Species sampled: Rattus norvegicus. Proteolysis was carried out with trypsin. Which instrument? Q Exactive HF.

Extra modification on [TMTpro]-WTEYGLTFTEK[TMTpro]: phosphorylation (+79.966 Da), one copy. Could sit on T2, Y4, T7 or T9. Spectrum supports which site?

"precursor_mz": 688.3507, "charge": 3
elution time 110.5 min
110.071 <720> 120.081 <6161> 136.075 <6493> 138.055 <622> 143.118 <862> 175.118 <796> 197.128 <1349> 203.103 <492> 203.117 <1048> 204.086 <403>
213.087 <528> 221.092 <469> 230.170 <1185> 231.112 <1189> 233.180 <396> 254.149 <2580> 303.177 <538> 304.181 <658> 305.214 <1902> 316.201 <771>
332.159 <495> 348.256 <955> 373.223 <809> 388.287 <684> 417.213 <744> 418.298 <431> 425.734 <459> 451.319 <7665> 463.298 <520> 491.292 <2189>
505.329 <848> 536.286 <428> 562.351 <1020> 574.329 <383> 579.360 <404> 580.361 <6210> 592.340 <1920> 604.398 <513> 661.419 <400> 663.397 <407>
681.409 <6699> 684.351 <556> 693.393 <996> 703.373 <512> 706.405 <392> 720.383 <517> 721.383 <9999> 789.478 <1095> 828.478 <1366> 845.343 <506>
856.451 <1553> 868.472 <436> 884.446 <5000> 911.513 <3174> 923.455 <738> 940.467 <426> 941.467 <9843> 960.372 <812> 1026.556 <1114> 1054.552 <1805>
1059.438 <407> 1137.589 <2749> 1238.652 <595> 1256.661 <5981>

There is a fit between y3 at 681.409 and y4 at 828.478 and T7, and none between y3 at 681.409 and y4 at 828.478 and T9. There is a fit between b4 at 884.446, b5 at 941.467 and b6 at 1054.552 and T7, and none between b4 at 884.446, b5 at 941.467 and b6 at 1054.552 and Y4. The observation of b3 at 721.383, b4 at 884.446 and b5 at 941.467 is consistent with T7 and inconsistent with T2. T7 bears the modification, and the peptide is [TMTpro]-WTEYGLT[Phospho]FTEK[TMTpro].

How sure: very strong
Ion assignments: y1 (451.319), y2 (580.361), y3 (681.409), y4 (828.478), b1 (491.292), b2 (592.340), b3 (721.383), b4 (884.446), b5 (941.467), b6 (1054.552), y2-H2O (562.351), y3-H2O (663.397), y5-H3PO4 (911.513), b2-H2O (574.329), b3-H2O (703.373), b5-H2O (923.455), b7-H3PO4 (1137.589), a1 (463.298), a3 (693.393), a4 (856.451), a6 (1026.556), int. YG (221.092), immonium F (120.081), immonium Y (136.075), intact tag (305.214)